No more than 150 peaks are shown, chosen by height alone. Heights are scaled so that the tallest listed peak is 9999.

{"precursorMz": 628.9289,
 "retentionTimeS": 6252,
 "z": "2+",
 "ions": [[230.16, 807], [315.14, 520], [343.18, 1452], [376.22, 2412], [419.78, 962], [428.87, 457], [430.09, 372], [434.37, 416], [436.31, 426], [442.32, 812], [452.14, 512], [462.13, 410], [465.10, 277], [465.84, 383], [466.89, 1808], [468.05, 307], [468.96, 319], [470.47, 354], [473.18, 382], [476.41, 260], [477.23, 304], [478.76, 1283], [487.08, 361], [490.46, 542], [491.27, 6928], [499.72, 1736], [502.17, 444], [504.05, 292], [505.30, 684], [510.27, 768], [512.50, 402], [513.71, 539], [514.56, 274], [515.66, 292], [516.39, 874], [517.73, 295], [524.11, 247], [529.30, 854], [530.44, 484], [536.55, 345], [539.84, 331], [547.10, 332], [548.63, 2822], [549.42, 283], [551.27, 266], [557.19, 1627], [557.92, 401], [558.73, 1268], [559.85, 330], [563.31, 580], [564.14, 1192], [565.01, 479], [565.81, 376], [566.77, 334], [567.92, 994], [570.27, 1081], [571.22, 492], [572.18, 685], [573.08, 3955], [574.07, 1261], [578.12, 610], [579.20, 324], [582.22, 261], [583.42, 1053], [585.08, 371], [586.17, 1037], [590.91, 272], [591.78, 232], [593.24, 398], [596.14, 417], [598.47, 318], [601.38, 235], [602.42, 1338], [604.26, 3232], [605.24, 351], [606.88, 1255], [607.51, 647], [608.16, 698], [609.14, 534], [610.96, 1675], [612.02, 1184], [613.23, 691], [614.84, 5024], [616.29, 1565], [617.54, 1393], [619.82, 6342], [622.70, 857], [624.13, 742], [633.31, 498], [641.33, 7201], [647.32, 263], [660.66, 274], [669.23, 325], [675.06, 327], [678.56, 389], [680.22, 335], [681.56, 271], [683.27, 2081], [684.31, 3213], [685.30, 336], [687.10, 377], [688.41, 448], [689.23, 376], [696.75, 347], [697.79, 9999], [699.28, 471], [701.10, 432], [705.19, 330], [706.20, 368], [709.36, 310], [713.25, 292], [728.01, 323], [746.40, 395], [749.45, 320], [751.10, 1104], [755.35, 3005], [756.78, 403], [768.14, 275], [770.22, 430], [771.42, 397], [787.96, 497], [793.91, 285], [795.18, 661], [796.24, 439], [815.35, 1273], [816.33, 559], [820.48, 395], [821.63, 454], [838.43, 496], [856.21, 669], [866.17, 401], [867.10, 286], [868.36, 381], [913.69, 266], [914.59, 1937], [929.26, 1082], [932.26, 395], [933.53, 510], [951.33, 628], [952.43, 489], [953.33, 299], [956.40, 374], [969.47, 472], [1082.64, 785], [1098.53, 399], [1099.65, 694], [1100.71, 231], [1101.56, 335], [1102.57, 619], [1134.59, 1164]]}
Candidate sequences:
- [+229.1629]-LVSLITLLR | good
Chemical formula: C56[13C]4H110N13[15N]O14; Calculated monoisotopic mass: 1255.8430 Da; Error: +0.2 ppm; Matched intensity: 13%; Bond coverage: 6 of 8; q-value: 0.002; Protein: Sorting nexin-14 (Snx14, Q8BHY8); Species: Mus musculus; Measured neutral mass: 1255.843 Da
Annotated peaks: 315.14 (a1), 343.18 (b1), 442.32 (b2), 529.30 (b3), 619.82 (p-H2O²⁺), 755.35 (b5), 815.35 (y7), 816.33 (y7 iso1), 838.43 (b6-H2O), 914.59 (y8), 969.47 (b7), 1082.64 (b8)

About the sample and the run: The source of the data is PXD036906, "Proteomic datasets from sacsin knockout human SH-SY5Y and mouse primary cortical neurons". The biological material was derived from Mus musculus. The enzyme used for digestion was trypsin. Dissociation method: CID. Fragment masses are of low resolution, good to about 0.5 m/z.